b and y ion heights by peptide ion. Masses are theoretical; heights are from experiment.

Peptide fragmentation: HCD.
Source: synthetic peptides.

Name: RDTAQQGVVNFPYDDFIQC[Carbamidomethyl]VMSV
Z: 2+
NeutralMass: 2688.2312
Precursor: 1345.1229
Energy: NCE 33
productMz: [1966.93, 1853.85, 1706.78, 1591.75, 1476.72, 1473.64, 1313.66, 1216.61, 1069.54, 1048.00, 955.50, 856.43, 853.89, 757.36, 723.32, 700.34, 608.81, 595.26, 572.28, 444.22, 373.18, 336.16, 272.14, 205.12]
rel_int: [4, 5, 15, 12, 7, 4, 2, 100, 67, 2, 63, 58, 8, 15, 8, 25, 7, 4, 20, 8, 4, 5, 7, 6]
annotation: ["b17", "b16", "b15", "b14", "b13", "y12", "b12", "b11", "b10", "b18²⁺", "b9", "b8", "b15²⁺", "b7", "y6", "b6", "b11²⁺", "y5", "b5", "b4", "b3", "y3", "b2", "y2"]

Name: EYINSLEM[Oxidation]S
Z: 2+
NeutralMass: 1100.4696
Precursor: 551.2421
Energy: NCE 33
productMz: [849.40, 720.36, 696.29, 607.27, 582.24, 495.21, 406.20, 382.13, 293.11, 253.09, 106.05]
rel_int: [6, 8, 6, 18, 6, 7, 17, 26, 83, 100, 15]
annotation: ["b7", "b6", "y6", "b5", "y5", "y4", "b3", "y3", "b2", "y2", "y1"]

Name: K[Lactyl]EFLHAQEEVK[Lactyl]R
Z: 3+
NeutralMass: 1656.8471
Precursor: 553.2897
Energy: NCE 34
productMz: [1068.54, 931.48, 926.47, 860.45, 798.41, 732.39, 729.37, 727.38, 664.85, 603.35, 591.32, 590.32, 534.78, 528.26, 477.23, 474.30, 463.74, 399.71, 375.24, 364.19, 330.17, 302.18, 175.12]
rel_int: [23, 100, 3, 56, 6, 61, 31, 10, 26, 36, 13, 9, 71, 6, 30, 22, 7, 4, 16, 18, 32, 40, 81]
annotation: ["y8", "y7", "b7", "y6", "b6", "y5", "y11²⁺", "b5", "y10²⁺", "y4", "y9²⁺", "b4", "y8²⁺", "b8²⁺", "b3", "y3", "b7²⁺", "b6²⁺", "y2", "b5²⁺", "b2", "y4²⁺", "y1"]

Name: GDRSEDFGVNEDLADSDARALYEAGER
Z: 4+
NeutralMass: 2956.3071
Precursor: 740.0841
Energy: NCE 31
productMz: [1315.09, 1206.50, 1077.46, 1076.00, 997.96, 967.44, 963.42, 940.93, 876.41, 864.35, 837.41, 818.90, 807.33, 762.36, 745.34, 726.84, 724.33, 717.81, 698.66, 669.33, 660.26, 568.30, 561.26, 539.23, 532.78, 482.21, 432.68, 432.22, 416.19, 404.17, 304.16, 181.10, 175.12]
rel_int: [13, 5, 14, 17, 85, 4, 33, 25, 100, 96, 16, 100, 57, 90, 12, 67, 13, 18, 11, 39, 69, 43, 4, 8, 3, 4, 5, 34, 12, 7, 2, 13, 75]
annotation: ["y24²⁺", "b11", "b10", "y20²⁺", "y18²⁺", "y26³⁺", "b9", "y17²⁺", "y16²⁺", "b8", "y7", "y15²⁺", "b7", "y14²⁺", "b21³⁺", "y13²⁺", "y6", "b13²⁺", "y19³⁺", "y12²⁺", "b6", "y10²⁺", "y5", "b10²⁺", "y9²⁺", "b9²⁺", "b8²⁺", "y4", "b4", "b7²⁺", "y2", "y3²⁺", "y1"]

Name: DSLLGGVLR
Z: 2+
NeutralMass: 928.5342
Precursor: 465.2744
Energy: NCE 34
productMz: [814.51, 727.48, 614.40, 501.31, 444.29, 387.27, 316.15, 307.70, 288.20, 203.07, 175.12]
rel_int: [1, 12, 63, 100, 9, 1, 9, 1, 3, 12, 14]
annotation: ["y8", "y7", "y6", "y5", "y4", "y3", "b3", "y6²⁺", "y2", "b2", "y1"]

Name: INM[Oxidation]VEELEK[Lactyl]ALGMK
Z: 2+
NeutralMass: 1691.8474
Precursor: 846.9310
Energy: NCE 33
productMz: [1318.69, 1219.62, 1090.58, 961.54, 848.45, 719.41, 519.30, 474.24, 448.26, 375.17, 335.17, 278.15, 228.13, 147.11]
rel_int: [46, 100, 49, 48, 34, 36, 33, 16, 26, 85, 49, 12, 53, 26]
annotation: ["y11", "y10", "y9", "y8", "y7", "y6", "y5", "b4", "y4", "b3", "y3", "y2", "b2", "y1"]

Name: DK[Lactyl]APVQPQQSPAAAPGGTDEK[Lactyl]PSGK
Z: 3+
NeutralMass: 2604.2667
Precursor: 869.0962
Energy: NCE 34
productMz: [1454.71, 1286.62, 1215.59, 1151.57, 1145.57, 1144.55, 1064.54, 1047.50, 990.47, 832.40, 717.38, 711.37, 588.34, 583.31, 572.78, 388.22, 387.19, 316.15, 291.17, 204.13, 147.11]
rel_int: [17, 7, 13, 6, 53, 100, 5, 22, 9, 7, 7, 14, 20, 9, 45, 52, 55, 40, 7, 4, 12]
annotation: ["y15", "y13", "y12", "b10", "y23²⁺", "y11", "b9", "y10", "y9", "y7", "y6", "b6", "y5", "b5", "y11²⁺", "y4", "b3", "b2", "y3", "y2", "y1"]

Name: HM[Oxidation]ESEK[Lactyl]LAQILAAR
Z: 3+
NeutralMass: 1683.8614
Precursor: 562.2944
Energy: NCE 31
productMz: [1142.51, 1014.46, 943.42, 855.54, 830.33, 742.46, 720.36, 684.85, 671.42, 630.22, 628.30, 571.76, 543.36, 528.33, 507.73, 501.18, 472.21, 430.28, 415.67, 414.14, 336.21, 317.19, 285.10, 272.18, 246.16, 215.64, 175.12]
rel_int: [20, 19, 36, 29, 82, 75, 2, 2, 96, 28, 1, 6, 99, 1, 15, 3, 13, 100, 38, 24, 1, 38, 16, 9, 13, 3, 39]
annotation: ["b9", "b8", "b7", "y8", "b6", "y7", "b12²⁺", "b11²⁺", "y6", "b5", "b10²⁺", "b9²⁺", "y5", "y9²⁺", "b8²⁺", "b4", "b7²⁺", "y4", "b6²⁺", "b3", "y6²⁺", "y3", "b2", "y5²⁺", "y2", "y4²⁺", "y1"]

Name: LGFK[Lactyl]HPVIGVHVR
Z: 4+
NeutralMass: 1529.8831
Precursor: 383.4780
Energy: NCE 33
productMz: [876.54, 779.49, 680.42, 567.34, 510.31, 507.30, 438.77, 411.25, 390.25, 340.71, 284.17, 274.19, 206.13, 175.12, 171.11]
rel_int: [58, 17, 74, 100, 16, 11, 6, 44, 5, 11, 12, 27, 39, 48, 8]
annotation: ["y8", "y7", "y6", "y5", "y4", "y9²⁺", "y8²⁺", "y3", "y7²⁺", "y6²⁺", "y5²⁺", "y2", "y3²⁺", "y1", "b2"]